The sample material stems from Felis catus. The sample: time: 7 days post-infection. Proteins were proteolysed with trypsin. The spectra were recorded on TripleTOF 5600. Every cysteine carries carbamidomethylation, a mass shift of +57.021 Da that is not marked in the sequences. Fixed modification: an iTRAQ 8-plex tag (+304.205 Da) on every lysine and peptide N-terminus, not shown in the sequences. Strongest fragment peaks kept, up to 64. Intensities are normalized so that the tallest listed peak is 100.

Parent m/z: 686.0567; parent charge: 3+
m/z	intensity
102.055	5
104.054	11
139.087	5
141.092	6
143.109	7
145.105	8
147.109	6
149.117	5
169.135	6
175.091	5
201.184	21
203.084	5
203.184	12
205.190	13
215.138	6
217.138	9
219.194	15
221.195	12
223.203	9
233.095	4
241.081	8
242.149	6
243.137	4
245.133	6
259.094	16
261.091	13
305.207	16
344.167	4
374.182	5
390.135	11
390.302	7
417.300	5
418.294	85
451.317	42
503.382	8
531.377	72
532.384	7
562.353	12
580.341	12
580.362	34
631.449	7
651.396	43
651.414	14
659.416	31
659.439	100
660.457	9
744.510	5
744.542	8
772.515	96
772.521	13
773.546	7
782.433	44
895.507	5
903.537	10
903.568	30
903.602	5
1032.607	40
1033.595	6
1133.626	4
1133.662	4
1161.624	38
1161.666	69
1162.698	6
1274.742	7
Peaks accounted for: 451.317 is y1, 580.362 is y2, 651.396 is y3, 782.433 is y4, 895.507 is y5, 418.294 is b1, 531.377 is b2, 659.439 is b3, 772.521 is b4, 903.568 is b5, 1032.607 is b6, 1161.666 is b7, 1274.742 is b8, 562.353 is y2-H2O, 390.302 is a1, 503.382 is a2, 631.449 is a3, 175.091 is int MA-CO, 203.084 is int MA, 217.138 is int LM-CO, 233.095 is int ME-CO, 241.081 is int EE-H2O, 242.149 is int IQ, 245.133 is int LM, 259.094 is int EE, 261.091 is int ME, 390.135 is int MEE, 102.055 is Imm-E, 104.054 is Imm-M, 532.384 is b2 isotope
Best candidate: LIQLMEEIMAEK
Probability correct: 0.99
Mods: only the fixed ones; Molecular formula: C77[13C]14H158N20[15N]2O26S2; Monoisotopic mass: 2055.1569 Da; Precursor error: -4.2 ppm; Share of listed intensity explained: 63%; Bonds covered: 11 of 11; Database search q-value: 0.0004; Protein match: RNA helicase (DDX17, A0ABI7YED6); Position in protein: 406-417; Taxon: Felis catus; Neutral mass: 2055.148 Da